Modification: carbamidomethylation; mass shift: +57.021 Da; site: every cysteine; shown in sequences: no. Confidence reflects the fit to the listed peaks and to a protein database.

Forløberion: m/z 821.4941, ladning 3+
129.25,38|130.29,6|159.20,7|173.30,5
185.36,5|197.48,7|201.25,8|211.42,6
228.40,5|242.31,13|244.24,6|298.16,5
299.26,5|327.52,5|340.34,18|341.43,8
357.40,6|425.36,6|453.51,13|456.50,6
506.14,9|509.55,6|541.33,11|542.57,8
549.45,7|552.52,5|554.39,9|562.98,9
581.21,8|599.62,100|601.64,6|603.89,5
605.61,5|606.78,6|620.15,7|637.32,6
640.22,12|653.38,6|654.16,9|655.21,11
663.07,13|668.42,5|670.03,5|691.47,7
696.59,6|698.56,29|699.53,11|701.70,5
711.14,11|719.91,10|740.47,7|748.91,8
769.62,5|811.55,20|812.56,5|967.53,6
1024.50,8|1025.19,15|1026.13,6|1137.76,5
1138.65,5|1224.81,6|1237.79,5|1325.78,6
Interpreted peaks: 599.62: y5, 129.25: y1-H2O, 698.56: y6, 811.55: y7, 242.31: b2, 663.07: b12++, 699.53: y6 iso1, 541.33: b5, 719.91: b13++, 654.16: b12-H2O++ or b6, 562.98: b10++, 506.14: b9++, 967.53: y9, 1224.81: y12, 637.32: b6-NH3, 812.56: y7 iso1, 1237.79: b11, 1137.76: y11
Putative IDs:
  IKPTTLQVENISIGGVLVPLELK with an M+1 precursor, fairly confident, 85%
Molecular formula: C113H197N27O33 | Share of listed intensity explained: 48% | Source protein: CB1 cannabinoid receptor-interacting protein 1 (Cnrip1, Q5M8N0) | Position in protein: 52-74 | Species: Mus musculus | Residues the ladder does not order: I1-K2, P3-T5, L6-E9, G15-V16, P19-K23

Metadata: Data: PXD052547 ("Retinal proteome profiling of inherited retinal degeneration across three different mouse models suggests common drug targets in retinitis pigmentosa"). The sample analysed here came from Mus musculus. The study profiles the retinal proteome of three inherited retinal degeneration mouse models (rd10, RhoP23H/WT and Rpe65 knockout) against age- and sex-matched wild-type mice to find shared disease pathways and drug targets in retinitis pigmentosa. Cohorts were raised at two institutions and measured in three facilities with data-dependent or data-independent acquisition. The runs here are P23H heterozygous retinas from one data-dependent acquisition cohort. Experimental condition: material: retina; genotype: RhoP23H/WT heterozygous; health: retinitis pigmentosa model (autosomal dominant). The digest was prepared with trypsin. The peptide ions were fragmented by HCD; the mass spectrometer was Orbitrap Fusion Lumos. Expect fragment mass errors of up to 0.5 m/z.